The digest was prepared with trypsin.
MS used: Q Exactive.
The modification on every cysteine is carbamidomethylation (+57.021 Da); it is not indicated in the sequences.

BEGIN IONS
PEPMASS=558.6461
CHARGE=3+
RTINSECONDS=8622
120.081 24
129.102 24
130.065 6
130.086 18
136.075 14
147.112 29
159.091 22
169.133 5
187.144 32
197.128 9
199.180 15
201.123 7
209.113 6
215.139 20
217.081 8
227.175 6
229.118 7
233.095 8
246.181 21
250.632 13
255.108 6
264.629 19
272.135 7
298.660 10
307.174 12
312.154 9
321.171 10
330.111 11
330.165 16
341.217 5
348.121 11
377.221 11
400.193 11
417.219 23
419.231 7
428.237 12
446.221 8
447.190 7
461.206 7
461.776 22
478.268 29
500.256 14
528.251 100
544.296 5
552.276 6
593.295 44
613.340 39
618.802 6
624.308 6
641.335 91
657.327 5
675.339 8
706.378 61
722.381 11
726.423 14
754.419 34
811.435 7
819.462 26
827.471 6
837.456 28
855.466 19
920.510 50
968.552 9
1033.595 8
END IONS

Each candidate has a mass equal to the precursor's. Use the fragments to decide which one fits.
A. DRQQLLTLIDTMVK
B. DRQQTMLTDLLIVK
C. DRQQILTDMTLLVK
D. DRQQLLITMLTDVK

Answer: A

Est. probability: 99%
Interpreted peaks: b4 = 528.251, b5 = 641.335, y6 = 706.378, y8 = 920.510, y5 = 593.295, a5 = 613.340, b6 = 754.419, LT-CO internal = 187.144, y1 = 147.112, y4 = 478.268, b7-H2O = 837.456, y7 = 819.462, y1-H2O = 129.102, y2 = 246.181, LT internal = 215.139, b7 = 855.466, b4 2+ = 264.629, y1-NH3 = 130.086, IDT internal = 330.165, LL-CO internal = 199.180, a6 = 726.423, a4 = 500.256, b7 2+ = 428.237, y3 = 377.221, DTM-H2O internal = 330.111, DTM internal = 348.121, b3 = 400.193, b5 2+ = 321.171, LT-H2O internal = 197.128, b8 = 968.552, IDT-H2O internal = 312.154, y9 = 1033.595, DT internal = 217.081, TM internal = 233.095, ID internal = 229.118, DTMV internal = 447.190, b7-H2O 2+ = 419.231, IDTM internal = 461.206, ID-CO internal = 201.123, b2 = 272.135, LL internal = 227.175, a7 = 827.471, b2-NH3 = 255.108, b5-NH3 = 624.308